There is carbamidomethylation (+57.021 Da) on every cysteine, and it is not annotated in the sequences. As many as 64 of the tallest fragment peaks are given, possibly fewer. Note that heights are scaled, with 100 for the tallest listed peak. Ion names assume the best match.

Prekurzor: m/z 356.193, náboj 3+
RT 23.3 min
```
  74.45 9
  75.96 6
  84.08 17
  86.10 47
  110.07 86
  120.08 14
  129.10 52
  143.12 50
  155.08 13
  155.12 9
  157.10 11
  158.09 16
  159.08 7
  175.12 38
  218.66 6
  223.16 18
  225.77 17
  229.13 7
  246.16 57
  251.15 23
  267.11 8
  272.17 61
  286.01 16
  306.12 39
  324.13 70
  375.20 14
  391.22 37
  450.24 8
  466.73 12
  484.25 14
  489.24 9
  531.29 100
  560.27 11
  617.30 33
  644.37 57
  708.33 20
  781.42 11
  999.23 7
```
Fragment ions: 86.10 Imm-L/I, 110.07 Imm-H, 129.10 a2, 157.10 b2, 158.09 y1-NH3, 175.12 y1, 223.16 int. HL-CO, 229.13 y2-NH3, 246.16 y2, 251.15 int. HL, 267.11 int. EH, 306.12 int. GEH-H2O, 324.13 int. GEH, 375.20 y3, 391.22 y7 2+, 484.25 y9 2+, 531.29 y5, 644.37 y6, 781.42 y7
Match: VGEHLGVEAR (confident, 98%)
Modified residues: none
Formula: C45H75N15O15
Calculated mass: 1065.5567 Da
Explained intensity: 68%
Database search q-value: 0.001
Measured neutral mass: 1065.557 Da
Order taken from the database: G6-V7

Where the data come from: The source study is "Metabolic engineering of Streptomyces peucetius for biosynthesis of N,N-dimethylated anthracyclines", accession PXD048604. Taxonomy: Streptomyces peucetius subsp. caesius. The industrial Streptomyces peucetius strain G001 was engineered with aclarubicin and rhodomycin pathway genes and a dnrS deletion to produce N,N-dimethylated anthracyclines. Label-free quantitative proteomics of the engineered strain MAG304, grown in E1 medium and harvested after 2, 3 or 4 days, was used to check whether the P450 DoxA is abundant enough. Enzyme: trypsin. The spectra come from Q Exactive HF, and fragmentation was by HCD.